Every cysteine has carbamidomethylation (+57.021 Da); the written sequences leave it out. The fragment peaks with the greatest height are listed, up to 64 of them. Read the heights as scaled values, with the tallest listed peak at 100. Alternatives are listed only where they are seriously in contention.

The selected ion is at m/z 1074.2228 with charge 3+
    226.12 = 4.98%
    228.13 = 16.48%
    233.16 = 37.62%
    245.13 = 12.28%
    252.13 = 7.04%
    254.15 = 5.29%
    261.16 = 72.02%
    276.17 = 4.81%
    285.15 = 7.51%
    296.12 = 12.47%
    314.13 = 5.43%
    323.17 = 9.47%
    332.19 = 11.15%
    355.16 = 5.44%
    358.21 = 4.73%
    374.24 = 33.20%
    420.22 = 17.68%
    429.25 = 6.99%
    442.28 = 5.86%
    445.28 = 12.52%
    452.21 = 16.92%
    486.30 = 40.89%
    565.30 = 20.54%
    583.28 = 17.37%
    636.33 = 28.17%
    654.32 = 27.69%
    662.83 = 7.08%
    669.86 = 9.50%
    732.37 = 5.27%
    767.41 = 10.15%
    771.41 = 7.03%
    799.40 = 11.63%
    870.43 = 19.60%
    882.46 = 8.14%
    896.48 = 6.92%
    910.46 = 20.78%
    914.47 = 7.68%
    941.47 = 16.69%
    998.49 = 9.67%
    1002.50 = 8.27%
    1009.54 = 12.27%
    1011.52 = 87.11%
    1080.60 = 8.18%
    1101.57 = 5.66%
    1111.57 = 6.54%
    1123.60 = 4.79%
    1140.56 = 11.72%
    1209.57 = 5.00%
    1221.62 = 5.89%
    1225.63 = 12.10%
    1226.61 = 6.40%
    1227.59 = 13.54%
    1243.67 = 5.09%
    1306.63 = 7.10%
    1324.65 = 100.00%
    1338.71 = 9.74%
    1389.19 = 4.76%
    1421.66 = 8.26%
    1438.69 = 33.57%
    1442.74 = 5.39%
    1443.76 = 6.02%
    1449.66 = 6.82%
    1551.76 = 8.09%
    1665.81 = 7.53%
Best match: IFIAPPQELAYAAGLNLNPSEPFIAYGSTR
Match confidence: high
Elemental formula: C150H226N36O43
Calculated mass: 3219.6605 Da
Precursor error: -4.3 ppm
Matched intensity: 72%
Backbone bonds with an ion: 18 of 29
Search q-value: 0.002
Protein match: Putative Glycosyl transferase, family 39 (NITMOv2_4436, A0A0K2GIN5)
Location: 459-488
Species: Nitrospira moscoviensis
Precursor neutral mass: 3219.647 Da
Ions assigned: y12 at 1324.65, y9 at 1011.52, b2 at 261.16, a2 at 233.16, y13 at 1438.69, b3 at 374.24, int(PPQELA) at 636.33, y6 at 654.32, int(PPQEL) at 565.30, y4 at 420.22, y5 at 583.28, int(PPQE) at 452.21, int(LN) at 228.13, y11 at 1227.59, b4 at 445.28, int(PSE-H2O) at 296.12, int(PF) at 245.13, y10 at 1140.56, int(FIA) at 332.19, int(PPQ) at 323.17, y13-NH3 at 1421.66, b10 at 1080.60, y14 at 1551.76, y8 at 914.47, y15 at 1665.81, int(GLN) at 285.15, y12-H2O at 1306.63, y12(2+) at 662.83, int(FIAP) at 429.25, b8 at 896.48, int(PQE) at 355.16, int(PSE) at 314.13, b11 at 1243.67, int(PQ) at 226.12, y2 at 276.17, int(PFI) at 358.21

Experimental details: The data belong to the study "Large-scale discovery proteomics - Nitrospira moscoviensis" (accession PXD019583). Biological source: Nitrospira moscoviensis. Recorded for this sample: run type: fraction series; strain: M-1; genome: NZ_CP011801.1; material: cells; medium: NOB mineral salts medium with nitrite; setting: membrane bioreactor, steady state; extract: soluble protein fraction, high pH reversed-phase fractionated; fraction: high pH fraction 8. Protein cleavage by trypsin. Instrument for these spectra: Q Exactive.